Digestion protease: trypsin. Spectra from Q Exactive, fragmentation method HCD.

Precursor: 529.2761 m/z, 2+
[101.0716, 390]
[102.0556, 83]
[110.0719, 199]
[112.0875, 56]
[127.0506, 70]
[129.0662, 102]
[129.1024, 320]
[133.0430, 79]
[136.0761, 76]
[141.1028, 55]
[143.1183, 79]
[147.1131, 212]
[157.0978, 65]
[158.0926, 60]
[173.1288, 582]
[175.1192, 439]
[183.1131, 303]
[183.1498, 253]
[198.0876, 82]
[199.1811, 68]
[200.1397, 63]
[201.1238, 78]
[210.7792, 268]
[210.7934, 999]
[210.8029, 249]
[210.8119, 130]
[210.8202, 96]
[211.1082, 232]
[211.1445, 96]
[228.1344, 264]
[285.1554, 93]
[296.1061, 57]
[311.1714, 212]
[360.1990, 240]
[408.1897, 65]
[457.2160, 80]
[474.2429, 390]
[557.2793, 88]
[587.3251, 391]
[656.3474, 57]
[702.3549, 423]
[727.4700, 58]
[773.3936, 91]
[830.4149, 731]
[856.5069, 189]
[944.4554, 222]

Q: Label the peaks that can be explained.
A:
m/z 175.1192: y1
m/z 360.1990: y3
m/z 474.2429: y4
m/z 587.3251: y5
m/z 702.3549: y6
m/z 773.3936: y7
m/z 830.4149: y8
m/z 944.4554: y9
m/z 228.1344: b2
m/z 285.1554: b3
m/z 158.0926: y1-NH3
m/z 457.2160: y4-NH3
m/z 211.1082: b2-NH3
m/z 200.1397: a2
m/z 101.0716: immonium Q
m/z 112.0875: immonium R-NH3

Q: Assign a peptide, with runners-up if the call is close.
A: LNGADLNGQR
Probability: 99%
Other candidates: none found

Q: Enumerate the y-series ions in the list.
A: y1, y3, y4, y5, y6, y7, y8 and y9.

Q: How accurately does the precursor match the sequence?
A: Calculated m/z: 529.2729; error: +6.1 ppm.

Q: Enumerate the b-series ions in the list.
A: b2 and b3.